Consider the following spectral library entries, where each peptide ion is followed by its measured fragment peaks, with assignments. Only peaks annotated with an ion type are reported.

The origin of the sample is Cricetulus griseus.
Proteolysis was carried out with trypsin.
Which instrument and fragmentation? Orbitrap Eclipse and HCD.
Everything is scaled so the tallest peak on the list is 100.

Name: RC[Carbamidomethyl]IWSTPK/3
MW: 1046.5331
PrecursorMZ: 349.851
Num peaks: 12
130.086 48 y1-NH3
147.112 81 y1
159.076 9 b2 2+
159.092 64 Imm-W
301.151 17 y5-NH3 2+
366.213 100 y6 2+
430.229 12 b3
432.247 32 y4
598.299 12 b4-H2O
616.315 14 b4
618.320 10 y5
731.417 84 y6
Estimated confidence: high

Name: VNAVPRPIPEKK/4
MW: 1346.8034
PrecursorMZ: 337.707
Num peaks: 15
147.113 27 y1
158.092 15 int. NA-CO
186.087 12 int. NA
254.160 8 int. PR
275.208 17 y2
285.153 5 b3
322.203 11 y8 3+
464.297 12 int. PRPI
473.797 7 y8-H2O 2+
482.799 100 y8 2+
501.297 10 y4
532.335 9 y9 2+
567.852 9 y10 2+
690.395 12 int. PRPIPE
711.427 6 y6
Estimated confidence: very high

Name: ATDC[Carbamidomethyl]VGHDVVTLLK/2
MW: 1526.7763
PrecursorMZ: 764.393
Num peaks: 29
155.081 14 b2-H2O
173.092 28 b2
242.186 14 y2-H2O
260.196 54 y2
270.109 26 b3-H2O
288.120 15 b3
373.281 17 y3
420.154 13 a4
448.151 19 b4
474.326 30 y4
569.253 23 b11-H2O 2+
578.262 17 b11 2+
678.355 46 y12 2+
728.883 18 y13 2+
741.304 12 b7
755.387 44 precursor-H2O 2+
787.494 22 y7
856.325 17 b8
924.554 25 y8
955.392 33 b9
981.568 100 y9
1054.465 35 b10
1080.639 17 y10
1137.492 38 b11-H2O
1155.499 34 b11
1240.658 14 y11
1250.584 23 b12-H2O
1268.576 33 b12
1381.684 20 b13
Estimated confidence: very high

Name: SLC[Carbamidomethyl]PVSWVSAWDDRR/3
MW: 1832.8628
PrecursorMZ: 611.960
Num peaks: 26
166.114 4 y2 2+
169.133 6 int. PV-CO
173.128 38 a2
175.119 3 y1
197.130 2 int. PV
201.123 9 b2
284.161 2 int. PVS
331.221 11 y2
357.157 3 int. C[Carbamidomethyl]PV
361.154 6 b3
428.233 2 y3-H2O
446.247 3 y3
491.913 5 y12 3+
502.754 2 y8 2+
545.255 7 y13 3+
595.790 6 y9 2+
639.304 22 y10 2+
688.838 14 y11 2+
728.856 6 y12-NH3 2+
729.337 3 y5-H2O
737.364 100 y12 2+
808.375 4 y13-H2O 2+
808.866 5 y13-NH3 2+
817.378 35 y13 2+
888.403 3 y7-NH3
1260.574 3 y10-NH3
Estimated confidence: very high